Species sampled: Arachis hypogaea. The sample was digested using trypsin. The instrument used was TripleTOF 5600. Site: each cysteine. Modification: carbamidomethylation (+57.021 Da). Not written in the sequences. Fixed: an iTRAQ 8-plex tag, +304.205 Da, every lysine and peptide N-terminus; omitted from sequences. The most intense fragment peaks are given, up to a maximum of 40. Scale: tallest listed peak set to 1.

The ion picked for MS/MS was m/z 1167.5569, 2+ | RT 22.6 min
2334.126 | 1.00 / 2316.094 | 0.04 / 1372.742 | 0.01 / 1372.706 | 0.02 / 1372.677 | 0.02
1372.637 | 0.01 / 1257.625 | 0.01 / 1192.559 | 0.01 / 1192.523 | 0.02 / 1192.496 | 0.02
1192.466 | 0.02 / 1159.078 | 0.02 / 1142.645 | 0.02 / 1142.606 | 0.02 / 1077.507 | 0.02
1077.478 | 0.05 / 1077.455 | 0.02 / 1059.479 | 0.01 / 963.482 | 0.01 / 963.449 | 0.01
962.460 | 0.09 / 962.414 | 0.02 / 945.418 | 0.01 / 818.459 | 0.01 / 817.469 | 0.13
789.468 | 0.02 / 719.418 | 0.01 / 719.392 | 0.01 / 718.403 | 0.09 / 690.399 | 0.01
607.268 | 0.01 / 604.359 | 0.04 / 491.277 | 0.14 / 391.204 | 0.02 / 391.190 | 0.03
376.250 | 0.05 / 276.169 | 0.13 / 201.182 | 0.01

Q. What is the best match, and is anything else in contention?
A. ADLNVPLDDN(deam)QNITDDTR (high, 98%)

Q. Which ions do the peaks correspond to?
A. y2 276.169, b1 376.250, y3 391.190, b2 491.277, b3 604.359, y5 607.268, b4 718.403, b5 817.469, y8-17 945.418, y8 962.460, y9-18 1059.479, y9 1077.478, b8 1142.645, precursor-17(2+) 1159.078, y10 1192.496, b10 1372.677, precursor 2334.126

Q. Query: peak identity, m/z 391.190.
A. You are looking at y3 at m/z 391.190, which corresponds to the last 3 residues (DTR), charge 1+.

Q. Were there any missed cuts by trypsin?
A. There are none.